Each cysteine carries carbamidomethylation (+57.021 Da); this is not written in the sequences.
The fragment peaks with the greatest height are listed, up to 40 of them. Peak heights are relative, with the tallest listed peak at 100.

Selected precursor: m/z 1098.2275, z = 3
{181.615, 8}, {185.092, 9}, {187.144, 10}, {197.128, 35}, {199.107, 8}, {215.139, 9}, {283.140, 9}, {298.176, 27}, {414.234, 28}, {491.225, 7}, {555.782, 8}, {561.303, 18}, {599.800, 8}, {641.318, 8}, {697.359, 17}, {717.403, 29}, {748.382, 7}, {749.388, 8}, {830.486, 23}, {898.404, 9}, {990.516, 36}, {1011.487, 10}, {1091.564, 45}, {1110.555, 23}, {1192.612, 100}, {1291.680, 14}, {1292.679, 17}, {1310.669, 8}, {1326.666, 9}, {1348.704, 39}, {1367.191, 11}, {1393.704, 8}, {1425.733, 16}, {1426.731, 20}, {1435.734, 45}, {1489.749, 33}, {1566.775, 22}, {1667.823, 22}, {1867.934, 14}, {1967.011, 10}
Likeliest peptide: LTTPTYGDLNHLVSLTMSGVTTCLRFPGQL - very strong, 99%
PTMs: only the fixed ones
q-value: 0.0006
Termini: one end was not made by the enzyme
Identified fragments:
y4 414.23
y5 561.30
y6 717.40
y7 830.49
y8 990.52
y9 1091.56
y10 1192.61
y11 1291.68
y12 1348.70
y13 1435.73
y14 1566.78
y15 1667.82
y17 1867.93
y18 1967.01
b2 215.14
b12 1326.67
b13 1425.73
b2-18 197.13
b3-18 298.18
a2 187.14
TP internal 199.11
PGQ internal 283.14
y11+i 1292.68
b13+i 1426.73

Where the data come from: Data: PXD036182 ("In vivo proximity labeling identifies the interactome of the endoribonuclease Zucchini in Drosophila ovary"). In terms of species, the sample is from Drosophila melanogaster. TurboID proximity labeling in Drosophila ovaries was used to map the proximal proteome of the piRNA biogenesis endoribonuclease Zucchini (Zuc). Biotinylated peptides from ovaries expressing Zuc-TurboID were compared with a control TurboID construct, here a nuclear export signal (NES) TurboID. Conditions of this sample: material: ovary; genotype: transgenic Zucchini-TurboID; treatment: bait: Zucchini-TurboID; extract: streptavidin-enriched biotinylated peptides. Digestion enzyme: trypsin. Instrument and fragmentation method: Orbitrap Eclipse, HCD.